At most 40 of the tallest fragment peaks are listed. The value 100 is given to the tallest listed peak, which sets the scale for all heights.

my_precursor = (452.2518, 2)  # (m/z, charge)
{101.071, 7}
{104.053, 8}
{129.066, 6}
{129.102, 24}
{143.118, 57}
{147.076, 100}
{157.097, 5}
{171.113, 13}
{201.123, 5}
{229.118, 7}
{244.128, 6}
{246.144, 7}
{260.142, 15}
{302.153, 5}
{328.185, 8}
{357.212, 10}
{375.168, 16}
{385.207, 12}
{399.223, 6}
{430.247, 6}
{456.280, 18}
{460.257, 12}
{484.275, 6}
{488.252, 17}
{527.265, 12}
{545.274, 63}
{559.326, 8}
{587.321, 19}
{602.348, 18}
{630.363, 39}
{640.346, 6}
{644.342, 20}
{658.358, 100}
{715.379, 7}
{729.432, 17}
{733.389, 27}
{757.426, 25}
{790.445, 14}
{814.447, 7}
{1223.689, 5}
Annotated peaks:
imm M	104.053
y2-H2O	129.066
VG-CO internal	129.102
a2	143.118
y2	147.076
VG internal	157.097
b2	171.113
DI-CO internal	201.123
DI internal	229.118
KD internal	244.128
y3	246.144
MK internal	260.142
b3	302.153
DIV internal	328.185
KDI internal	357.212
MKD internal	375.168
DIVG internal	385.207
b4	430.247
KDIV internal	456.280
LMKD internal	488.252
b5-H2O	527.265
b5	545.274
y6	602.348
a6	630.363
b6-H2O	640.346
b6	658.358
y7-H2O	715.379
a7	729.432
y7	733.389
b7	757.426
b8	814.447
Best match: GLMKDIVGA
Match probability: 0.99
Chemical formula: C39H70N10O12S
Precursor mass error: -0.5 ppm
Share of listed intensity explained: 87%
Bond coverage: 7 of 8
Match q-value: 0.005
Protein: Kynureninase (KYNU, Q16719)
Observed mass: 902.489 Da

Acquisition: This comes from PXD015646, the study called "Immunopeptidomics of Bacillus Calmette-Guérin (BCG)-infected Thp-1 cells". The study looks for mycobacterial peptides presented by HLA molecules on THP-1 macrophages infected with BCG, to find new tuberculosis vaccine antigens. HLA class I (W6/32) peptides were eluted from infected cells under several conditions (live or heat-killed BCG, with or without IFN-gamma plus anti-IL10, harvested at 1 or 7 days). Each sample was split into two HPLC fraction pools. PMA-differentiated THP-1 cells infected with BCG-GFP; lysis, immunoprecipitation with W6/32 (HLA class I), acid elution, RP-HPLC cleanup into two pooled fractions (odd/even); nanoLC-MS/MS on Orbitrap Fusion Lumos, HCD, searched with no enzyme specificity. Experimental condition: organism: Homo sapiens infected with Mycobacterium bovis BCG; strain: THP-1; material: macrophage-like cells (PMA-differentiated); treatment: infection with BCG-GFP; extract: HLA class I-bound peptides (W6/32 immunoprecipitation); fraction: pooled odd HPLC fractions. The spectra come from peptides that were not subjected to protease digestion. These spectra were measured on Orbitrap Fusion Lumos.